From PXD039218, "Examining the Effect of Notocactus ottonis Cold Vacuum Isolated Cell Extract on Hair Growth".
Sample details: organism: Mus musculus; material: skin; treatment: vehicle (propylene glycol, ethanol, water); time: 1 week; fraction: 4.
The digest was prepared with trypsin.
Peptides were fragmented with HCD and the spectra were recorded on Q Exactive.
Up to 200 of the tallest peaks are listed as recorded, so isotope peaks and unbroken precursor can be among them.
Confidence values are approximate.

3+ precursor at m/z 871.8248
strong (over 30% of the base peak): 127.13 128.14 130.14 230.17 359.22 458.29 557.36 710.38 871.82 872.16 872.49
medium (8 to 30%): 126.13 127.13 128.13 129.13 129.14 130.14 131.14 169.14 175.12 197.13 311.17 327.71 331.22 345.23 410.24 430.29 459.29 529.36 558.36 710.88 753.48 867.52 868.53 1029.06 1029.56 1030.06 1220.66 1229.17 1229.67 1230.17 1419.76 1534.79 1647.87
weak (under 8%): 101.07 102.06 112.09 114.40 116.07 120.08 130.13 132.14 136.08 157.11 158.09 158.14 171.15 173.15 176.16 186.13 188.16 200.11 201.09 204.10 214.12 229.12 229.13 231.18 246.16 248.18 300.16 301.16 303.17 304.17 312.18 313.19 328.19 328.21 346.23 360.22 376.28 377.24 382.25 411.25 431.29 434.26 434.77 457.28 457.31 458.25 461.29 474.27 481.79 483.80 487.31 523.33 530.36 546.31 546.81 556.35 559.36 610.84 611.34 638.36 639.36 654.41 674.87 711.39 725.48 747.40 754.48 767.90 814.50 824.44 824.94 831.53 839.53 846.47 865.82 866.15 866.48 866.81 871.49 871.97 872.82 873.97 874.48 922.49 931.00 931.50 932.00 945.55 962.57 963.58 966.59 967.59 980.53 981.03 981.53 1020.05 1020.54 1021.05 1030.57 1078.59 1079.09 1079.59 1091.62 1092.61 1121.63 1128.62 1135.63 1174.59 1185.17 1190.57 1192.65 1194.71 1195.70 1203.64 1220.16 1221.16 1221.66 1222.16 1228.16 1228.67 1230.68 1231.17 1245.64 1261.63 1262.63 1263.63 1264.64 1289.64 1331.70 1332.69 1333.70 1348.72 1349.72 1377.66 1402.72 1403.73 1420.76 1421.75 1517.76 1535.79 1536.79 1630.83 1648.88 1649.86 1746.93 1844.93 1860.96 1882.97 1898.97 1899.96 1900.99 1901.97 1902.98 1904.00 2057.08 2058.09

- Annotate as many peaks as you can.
  175.12 [y1 +R]; 246.16 [y2 +A]; 345.23 [y3 +V]; 474.27 [y4 +E]; 831.53 [y5 +K(tmt)]; 962.57 [y6 +M]; 481.79 [y6^2+]; 1091.62 [y7 +E]; 546.31 [y7^2+]; 1220.66 [y8 +E]; 610.84 [y8^2+]; 1348.72 [y9 +Q]; 674.87 [y9^2+]; 1419.76 [y10 +A]; 710.38 [y10^2+]; 1534.79 [y11 +D]; 767.90 [y11^2+]; 1647.87 [y12 +L]; 824.44 [y12^2+]; 873.97 [y13^2+ +V]; 931.00 [y14^2+ +N]; 980.53 [y15^2+ +V]; 1029.06 [y16^2+ +P]; 1078.59 [y17^2+ +V]; 359.22 [b1 +(tmt)-E]; 458.29 [b2 +V]; 557.36 [b3 +V]; 654.41 [b4 +P]; 753.48 [b5 +V]; 867.52 [b6 +N]; 966.59 [b7 +V]; 1194.71 [b9 +LD]; 157.11 [y1-H2O]; 158.09 [y1-NH3]; 229.13 [y2-NH3]; 814.50 [y5-NH3]; 945.55 [y6-NH3]; 1203.64 [y8-NH3]; 1331.70 [y9-NH3]; 1517.76 [y11-NH3]; 1630.83 [y12-NH3]; 922.49 [y14-NH3^2+]; 1020.05 [y16-H2O^2+]; 331.22 [a1]; 430.29 [a2]; 529.36 [a3]; 725.48 [a5]; 839.53 [a6]; 865.82 [precursor-H2O^3+]; 866.15 [precursor-NH3^3+]; 871.82 [precursor^3+]; 169.14 [internal VP-CO]; 186.13 [internal VN-CO]; 197.13 [internal VP]; 200.11 [internal AQ]; 214.12 [internal VN]; 229.12 [internal LD]; 300.16 [internal LDA]; 311.17 [internal PVN]; 313.19 [internal VNV]; 328.19 [internal VLD]; 410.24 [internal VPVN]; 487.31 [internal K(tmt)E]; 523.33 [internal PVNVL]; 638.36 [internal PVNVLD]; 747.40 [internal EEMK(tmt)]; 101.07 [imm(Q)]; 102.06 [imm(E)]; 112.09 [imm(R-NH3)]; 230.17 [intact tag]; 126.13 [reporter ion]; 127.13 [reporter ion]; 127.13 [reporter ion]; 128.13 [reporter ion]; 128.14 [reporter ion]; 129.13 [reporter ion]; 129.14 [reporter ion]; 130.13 [reporter ion]; 130.14 [reporter ion]; 130.14 [reporter ion]; 131.14 [reporter ion]; 132.14 [reporter ion M+1]; 231.18 [intact tag M+1]; 312.18 [internal PVN M+1]; 346.23 [y3 M+1]; 360.22 [b1 M+1]; 411.25 [internal VPVN M+1]; 431.29 [a2 M+1]; 459.29 [b2 M+1]; 530.36 [a3 M+1]; 546.81 [y7^2+ M+1]; 558.36 [b3 M+1]; 559.36 [b3 M+2]; 611.34 [y8^2+ M+1]; 639.36 [internal PVNVLD M+1]; 710.88 [y10^2+ M+1]; 711.39 [y10^2+ M+2]; 754.48 [b5 M+1]; 824.94 [y12^2+ M+1]; 866.48 [precursor-NH3^3+ M+1]; 866.81 [precursor-NH3^3+ M+2]; 868.53 [b6 M+1]; 872.16 [precursor^3+ M+1]; 872.49 [precursor^3+ M+2]; 872.82 [precursor^3+ M+3]; 874.48 [y13^2+ M+1]; 931.50 [y14^2+ M+1]; 932.00 [y14^2+ M+2]; 963.58 [y6 M+1]; 967.59 [b7 M+1]; 981.03 [y15^2+ M+1]; 981.53 [y15^2+ M+2]; 1029.56 [y16^2+ M+1]; 1030.06 [y16^2+ M+2]; 1030.57 [y16^2+ M+3]; 1079.09 [y17^2+ M+1]; 1079.59 [y17^2+ M+2]; 1221.66 [y8 M+1]; 1332.69 [y9-NH3 M+1]; 1333.70 [y9-NH3 M+2]; 1349.72 [y9 M+1]; 1420.76 [y10 M+1]; 1421.75 [y10 M+2]; 1535.79 [y11 M+1]; 1536.79 [y11 M+2]; 1648.88 [y12 M+1]

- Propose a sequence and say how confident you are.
  (tmt)-EVVPVNVLDAQEEMK(tmt)EVAR
Reliability: 99%